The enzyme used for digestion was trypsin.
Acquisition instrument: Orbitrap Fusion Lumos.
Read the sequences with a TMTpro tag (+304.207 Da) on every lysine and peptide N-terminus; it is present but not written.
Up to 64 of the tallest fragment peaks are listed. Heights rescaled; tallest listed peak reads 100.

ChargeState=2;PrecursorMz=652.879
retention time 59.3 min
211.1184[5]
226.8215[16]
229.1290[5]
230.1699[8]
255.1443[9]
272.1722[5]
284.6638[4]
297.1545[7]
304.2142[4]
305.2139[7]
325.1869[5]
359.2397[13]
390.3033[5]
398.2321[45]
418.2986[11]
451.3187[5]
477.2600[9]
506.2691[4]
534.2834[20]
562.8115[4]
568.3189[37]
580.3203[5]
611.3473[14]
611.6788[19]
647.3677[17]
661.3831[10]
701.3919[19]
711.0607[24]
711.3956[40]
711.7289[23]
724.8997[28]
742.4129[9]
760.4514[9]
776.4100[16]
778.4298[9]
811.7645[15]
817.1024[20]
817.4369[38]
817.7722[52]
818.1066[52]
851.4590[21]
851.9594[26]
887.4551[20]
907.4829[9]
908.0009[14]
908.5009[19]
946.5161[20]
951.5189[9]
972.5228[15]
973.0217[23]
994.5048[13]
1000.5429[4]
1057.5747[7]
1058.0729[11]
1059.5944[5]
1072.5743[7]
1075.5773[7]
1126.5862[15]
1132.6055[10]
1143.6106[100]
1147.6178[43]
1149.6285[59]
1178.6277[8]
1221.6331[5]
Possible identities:
1. LGEGVGELAR - 0.90
Monoisotopic mass: 1303.7421 Da; Bonds covered: 6 of 9; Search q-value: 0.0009; Order not shown by the fragments: G2-E3, G6-E7, A9-R10
Fragment matches:
| m/z | ion |
|---|---|
| 946.5161 | b7 |
| 887.4551 | y9 |
| 701.3919 | y7 |
| 359.2397 | y3 |
| 418.2986 | b1 |
| 661.3831 | b4 |
| 760.4514 | b5 |
| 305.2139 | whole tag |
| 390.3033 | a1 |
| 1059.5944 | b8 |
| 229.1290 | y2-NH3 |